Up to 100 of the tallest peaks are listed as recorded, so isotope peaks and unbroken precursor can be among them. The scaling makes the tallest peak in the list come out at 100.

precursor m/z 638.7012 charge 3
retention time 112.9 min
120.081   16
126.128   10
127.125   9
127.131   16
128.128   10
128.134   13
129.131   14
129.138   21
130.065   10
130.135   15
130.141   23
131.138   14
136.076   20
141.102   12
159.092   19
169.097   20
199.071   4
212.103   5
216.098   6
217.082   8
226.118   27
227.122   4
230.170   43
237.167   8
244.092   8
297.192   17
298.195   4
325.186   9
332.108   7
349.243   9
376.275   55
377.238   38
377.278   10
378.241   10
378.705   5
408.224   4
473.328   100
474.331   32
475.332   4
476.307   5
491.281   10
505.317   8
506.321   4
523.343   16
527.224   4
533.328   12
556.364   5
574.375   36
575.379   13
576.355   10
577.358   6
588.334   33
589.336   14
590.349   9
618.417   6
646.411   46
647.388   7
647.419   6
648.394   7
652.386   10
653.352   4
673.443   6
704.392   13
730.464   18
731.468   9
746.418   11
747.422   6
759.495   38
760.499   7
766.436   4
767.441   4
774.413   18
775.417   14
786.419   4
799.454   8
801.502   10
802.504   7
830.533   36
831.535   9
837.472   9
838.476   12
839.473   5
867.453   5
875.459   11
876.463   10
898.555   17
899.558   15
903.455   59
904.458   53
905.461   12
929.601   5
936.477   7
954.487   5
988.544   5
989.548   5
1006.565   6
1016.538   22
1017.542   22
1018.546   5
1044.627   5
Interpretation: [TMT6plex]-FPNWELPAGVTPK[TMT6plex]
Probability: 99%
Runners-up: n/a
Molecular formula: C86[13C]8H142N18[15N]2O22
Precursor mass error: +0.1 ppm
Measured neutral mass: 1913.082 Da
Peaks accounted for:
m/z 120.081: F immonium
m/z 126.128: reporter
m/z 127.125: reporter
m/z 127.131: reporter
m/z 128.128: reporter
m/z 128.134: reporter
m/z 129.131: reporter
m/z 129.138: reporter
m/z 130.135: reporter
m/z 130.141: reporter
m/z 131.138: reporter
m/z 141.102: int PA-CO
m/z 159.092: W immonium
m/z 169.097: int PA
m/z 212.103: int PN
m/z 226.118: int PAG
m/z 227.122: int PAG isotope
m/z 230.170: whole tag
m/z 237.167: y2++
m/z 325.186: int PAGV
m/z 349.243: a1
m/z 376.275: y1
m/z 377.238: b1
m/z 377.278: y1 isotope
m/z 378.241: b1 isotope
m/z 473.328: y2
m/z 474.331: y2 isotope
m/z 475.332: y2 2nd isotope
m/z 527.224: int PNWE
m/z 556.364: y3-H2O
m/z 574.375: y3
m/z 575.379: y3 isotope
m/z 588.334: b3
m/z 589.336: b3 isotope
m/z 673.443: y4
m/z 730.464: y5
m/z 731.468: y5 isotope
m/z 746.418: a4
m/z 747.422: a4 isotope
m/z 774.413: b4
m/z 775.417: b4 isotope
m/z 801.502: y6
m/z 802.504: y6 isotope
m/z 875.459: a5
m/z 876.463: a5 isotope
m/z 898.555: y7
m/z 899.558: y7 isotope
m/z 903.455: b5
m/z 904.458: b5 isotope
m/z 905.461: b5 2nd isotope
m/z 988.544: a6
m/z 989.548: a6 isotope
m/z 1016.538: b6
m/z 1017.542: b6 isotope
m/z 1018.546: b6 2nd isotope
Likely interfering peptide: [TMT6plex]-YM[Oxidation]ILAPAIM[Oxidation]AAEK[TMT6plex] [z=3] - y2 505.317, y3 576.355, y4 647.388, b3 653.352, b4 766.436, b5 837.472

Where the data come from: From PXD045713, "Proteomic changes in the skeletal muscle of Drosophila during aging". In terms of species, the sample is from Drosophila melanogaster. Enzyme: trypsin. Instrument used: Orbitrap Fusion. Fragmentation used: HCD.